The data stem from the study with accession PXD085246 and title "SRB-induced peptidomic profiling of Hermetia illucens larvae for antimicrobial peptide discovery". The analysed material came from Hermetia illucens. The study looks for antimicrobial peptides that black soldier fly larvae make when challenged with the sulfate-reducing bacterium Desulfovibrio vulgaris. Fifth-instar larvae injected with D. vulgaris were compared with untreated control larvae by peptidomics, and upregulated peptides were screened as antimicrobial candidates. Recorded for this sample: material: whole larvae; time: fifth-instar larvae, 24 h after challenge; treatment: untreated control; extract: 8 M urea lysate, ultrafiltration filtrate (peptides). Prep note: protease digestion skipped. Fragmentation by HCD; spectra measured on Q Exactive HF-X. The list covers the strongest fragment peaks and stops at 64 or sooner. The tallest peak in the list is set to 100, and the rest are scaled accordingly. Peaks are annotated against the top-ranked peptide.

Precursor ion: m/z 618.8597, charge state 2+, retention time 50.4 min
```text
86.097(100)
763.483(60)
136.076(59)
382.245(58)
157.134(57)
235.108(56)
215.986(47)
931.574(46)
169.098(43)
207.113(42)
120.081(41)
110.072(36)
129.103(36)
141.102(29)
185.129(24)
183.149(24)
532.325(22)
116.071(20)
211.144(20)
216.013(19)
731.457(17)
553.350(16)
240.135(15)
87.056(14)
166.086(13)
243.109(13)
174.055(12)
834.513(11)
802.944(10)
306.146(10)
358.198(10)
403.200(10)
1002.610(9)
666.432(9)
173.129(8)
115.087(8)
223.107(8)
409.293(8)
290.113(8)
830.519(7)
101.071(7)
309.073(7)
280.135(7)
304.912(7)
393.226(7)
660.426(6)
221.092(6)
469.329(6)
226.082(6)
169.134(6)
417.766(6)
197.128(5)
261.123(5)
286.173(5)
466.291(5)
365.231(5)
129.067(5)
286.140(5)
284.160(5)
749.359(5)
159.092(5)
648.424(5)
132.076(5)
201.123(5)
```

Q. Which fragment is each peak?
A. immonium L/I (86.097) | y1 (116.071) | immonium Y (136.076) | y2-H2O (169.098) | int(PI-CO) (183.149) | a2 (207.113) | int(PI) (211.144) | b2 (235.108) | int(APA) (240.135) | y3 (284.160) | b3 (306.146) | y7²⁺ (382.245) | b4 (403.200) | y8²⁺ (417.766) | y9²⁺ (466.291) | y5 (553.350) | int(PAPILR) (648.424) | y6 (666.432) | y7 (763.483) | y9 (931.574) | y10 (1002.610)

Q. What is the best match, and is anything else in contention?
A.
1) AYAPAPILRPAP [99%]

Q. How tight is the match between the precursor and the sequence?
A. Error in ppm: +1.8 (calculated m/z 618.8586).